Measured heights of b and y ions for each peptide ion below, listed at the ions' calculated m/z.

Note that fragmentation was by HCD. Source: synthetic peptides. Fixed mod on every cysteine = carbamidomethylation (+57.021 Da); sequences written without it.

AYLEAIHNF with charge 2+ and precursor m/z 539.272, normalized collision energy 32
- (166.086, 859) y1
- (235.108, 999) b2
- (280.129, 110) y2
- (348.192, 120) b3
- (417.188, 939) y3
- (456.732, 90) b8++
- (477.234, 40) b4
- (530.272, 390) y4
- (601.309, 420) y5
- (730.352, 649) y6
- (843.436, 699) y7

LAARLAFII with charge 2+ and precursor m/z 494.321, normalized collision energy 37
- (132.102, 280) y1
- (185.128, 50) b2
- (245.186, 60) y2
- (412.267, 120) b4
- (525.351, 60) b5
- (596.388, 400) b6
- (743.456, 999) b7
- (803.514, 70) y7
- (856.540, 100) b8
- (874.551, 60) y8

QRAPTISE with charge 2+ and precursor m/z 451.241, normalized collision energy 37
- (148.060, 879) y1
- (235.092, 869) y2
- (285.167, 210) b2
- (356.204, 190) b3
- (554.305, 999) b5
- (667.389, 260) b6
- (754.421, 90) b7

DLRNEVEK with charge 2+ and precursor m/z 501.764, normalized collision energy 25
- (147.113, 220) y1
- (276.155, 100) y2
- (314.656, 20) b5++
- (375.224, 50) y3
- (387.709, 30) y6++
- (428.712, 10) b7++
- (444.251, 999) y7++
- (618.309, 20) y5
- (628.305, 150) b5
- (727.373, 220) b6
- (856.416, 360) b7

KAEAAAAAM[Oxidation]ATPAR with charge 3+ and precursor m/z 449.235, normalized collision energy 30
- (172.108, 90) y3++
- (175.119, 240) y1
- (200.139, 30) b2
- (222.632, 20) y4++
- (246.156, 40) y2
- (307.169, 110) b7++
- (329.182, 30) b3
- (331.668, 80) y6++
- (342.687, 140) b8++
- (343.209, 779) y3
- (367.187, 30) y7++
- (400.219, 120) b4
- (416.205, 100) b9++
- (444.257, 430) y4
- (471.256, 190) b5
- (502.247, 20) b11++
- (515.294, 999) y5
- (542.293, 460) b6
- (613.330, 639) b7
- (662.329, 280) y6
- (684.367, 669) b8
- (733.366, 60) y7
- (831.403, 70) b9
- (902.440, 20) b10

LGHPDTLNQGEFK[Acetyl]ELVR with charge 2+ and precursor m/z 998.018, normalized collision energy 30
- (175.119, 160) y1
- (274.187, 40) y2
- (308.172, 999) b3
- (387.271, 50) y3
- (516.314, 40) y4
- (520.251, 90) b5
- (734.383, 70) b7
- (844.436, 230) y14++
- (848.426, 40) b8
- (912.966, 220) y15++
- (941.476, 40) y16++
- (976.485, 70) b9
- (1019.552, 290) y8
- (1147.611, 150) y9
- (1261.654, 280) y10
- (1374.738, 50) y11
- (1687.865, 440) y14

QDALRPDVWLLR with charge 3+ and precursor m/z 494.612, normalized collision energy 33
- (175.119, 579) y1
- (201.147, 50) y3++
- (244.093, 110) b2
- (288.203, 410) y2
- (294.187, 70) y4++
- (315.130, 30) b3
- (401.287, 999) y3
- (449.761, 60) y7++
- (527.811, 360) y8++
- (584.353, 440) y9++
- (587.366, 909) y4
- (619.872, 939) y10++
- (654.359, 30) b11++
- (677.385, 599) y11++
- (686.435, 290) y5
- (796.395, 30) b7
- (801.462, 90) y6
- (898.515, 240) y7

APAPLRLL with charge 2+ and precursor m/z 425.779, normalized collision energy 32
- (169.097, 430) b2
- (240.134, 60) b3
- (306.216, 290) y5++
- (341.734, 20) y6++
- (390.261, 90) y7++
- (401.287, 30) y3
- (514.371, 90) y4
- (611.424, 999) y5
- (682.461, 559) y6
- (779.514, 120) y7

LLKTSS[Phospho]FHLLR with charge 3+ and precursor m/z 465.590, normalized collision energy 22
- (175.119, 20) y1
- (227.175, 210) b2
- (269.677, 70) y4++
- (288.203, 30) y2
- (343.211, 120) y5++
- (355.270, 20) b3
- (401.287, 120) y3
- (456.318, 30) b4
- (470.226, 20) y7++
- (497.742, 40) b8++
- (520.750, 210) y8++
- (538.346, 20) y4
- (584.797, 999) y9++
- (641.339, 300) y10++
- (1040.492, 20) y8

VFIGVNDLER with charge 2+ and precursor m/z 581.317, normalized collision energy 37
- (175.119, 220) y1
- (247.144, 470) b2
- (304.162, 40) y2
- (417.250, 300) b4
- (532.273, 60) y4
- (646.315, 230) y5
- (745.388, 120) b7
- (802.405, 999) y7
- (915.489, 549) y8
- (1062.558, 60) y9

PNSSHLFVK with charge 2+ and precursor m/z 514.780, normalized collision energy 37
- (147.113, 999) y1
- (212.103, 529) b2
- (246.181, 330) y2
- (262.117, 140) b5++
- (299.135, 50) b3
- (318.659, 300) b6++
- (392.193, 50) b7++
- (393.250, 250) y3
- (409.232, 50) y7++
- (506.334, 210) y4
- (523.226, 529) b5
- (636.310, 290) b6
- (643.393, 80) y5
- (730.425, 70) y6
- (783.378, 180) b7
- (817.457, 280) y7
- (931.500, 500) y8

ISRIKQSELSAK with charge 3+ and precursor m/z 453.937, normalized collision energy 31
- (147.113, 200) y1
- (201.123, 60) b2
- (218.150, 100) y2
- (299.705, 50) b5++
- (305.182, 180) y3
- (317.674, 20) y6++
- (357.224, 90) b3
- (363.735, 270) b6++
- (381.703, 20) y7++
- (407.251, 50) b7++
- (418.266, 180) y4
- (445.751, 20) y8++
- (470.309, 60) b4
- (471.772, 70) b8++
- (528.314, 50) b9++
- (547.309, 90) y5
- (571.830, 70) b10++
- (580.343, 90) y10++
- (598.404, 290) b5
- (607.349, 90) b11++
- (623.859, 999) y11++
- (634.341, 370) y6
- (726.462, 20) b6
- (762.399, 80) y7
- (942.537, 40) b8

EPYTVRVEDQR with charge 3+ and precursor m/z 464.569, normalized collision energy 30
- (175.119, 60) y1
- (303.178, 999) y2
- (401.712, 270) y6++
- (418.204, 60) y3
- (451.246, 460) y7++
- (501.770, 839) y8++
- (547.247, 50) y4
- (583.302, 759) y9++
- (631.828, 30) y10++
- (646.315, 70) y5

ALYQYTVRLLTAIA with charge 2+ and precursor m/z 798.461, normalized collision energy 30
- (185.128, 759) b2
- (203.139, 669) y2
- (274.176, 60) y3
- (348.192, 330) b3
- (375.224, 90) y4
- (476.250, 260) b4
- (498.269, 999) b8++
- (554.811, 450) b9++
- (611.353, 150) b10++
- (639.314, 120) b5
- (661.877, 300) b11++
- (697.396, 90) b12++
- (740.361, 50) b6
- (757.493, 250) y7
- (839.430, 40) b7
- (856.561, 150) y8
- (957.609, 569) y9
- (995.531, 270) b8
- (1108.615, 400) b9
- (1120.672, 739) y10
- (1221.699, 509) b10
- (1248.731, 310) y11
- (1322.747, 250) b11
- (1393.784, 799) b12
- (1411.794, 110) y12